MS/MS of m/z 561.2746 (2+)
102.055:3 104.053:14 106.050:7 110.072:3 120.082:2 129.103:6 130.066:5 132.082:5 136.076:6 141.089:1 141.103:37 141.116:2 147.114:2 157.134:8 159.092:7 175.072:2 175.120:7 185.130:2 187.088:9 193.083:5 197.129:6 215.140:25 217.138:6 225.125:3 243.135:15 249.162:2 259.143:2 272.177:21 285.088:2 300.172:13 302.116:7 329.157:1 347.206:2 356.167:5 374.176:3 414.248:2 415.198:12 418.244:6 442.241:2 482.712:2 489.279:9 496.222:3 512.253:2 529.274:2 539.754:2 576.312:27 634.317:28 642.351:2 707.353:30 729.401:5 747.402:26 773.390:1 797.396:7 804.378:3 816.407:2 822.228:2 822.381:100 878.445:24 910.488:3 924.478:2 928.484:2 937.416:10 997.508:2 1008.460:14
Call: LWDMSAAATR
Confidence: 0.99
Mods: none; Elemental formula: C48H76N14O15S; Theoretical neutral mass: 1120.5335 Da; Mass error: +1.0 ppm; Intensity explained: 48%; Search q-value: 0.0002; From protein: Processive 1,2-diacylglycerol beta-glucosyltransferase (SAMN02745219_00300, A0A1M6B456); Observed mass: 1120.535 Da; Order not fixed by the main ion series: A8-T9
Ion assignments: 104.053: Imm-M, 159.092: Imm-W, 175.120: y1, 259.143: y2-NH3, 272.177: a2, 300.172: b2, 302.116: WD internal, 347.206: y3, 415.198: b3, 418.244: y4, 489.279: y5, 496.222: y9-NH3++, 576.312: y6, 707.353: y7, 804.378: y8-H2O, 822.381: y8, 1008.460: y9
Probably mixed in: ELMLGRDLSS (2+), giving 106.050: y1, 193.083: y2, 243.135: b2, 374.176: b3, 634.317: y6, 747.402: y7, 878.445: y8

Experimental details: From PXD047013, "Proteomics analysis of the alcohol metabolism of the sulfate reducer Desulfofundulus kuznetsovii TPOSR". Sample origin: Desulfofundulus sp. TPOSR. The sample: strain: TPOSR (DSM 110707); genome: GCF_011393055.1; material: cells; treatment: lactate (20 mM) as electron donor; time: mid-exponential phase. Digestion: trypsin. Measured on Orbitrap Exploris 480 (HCD).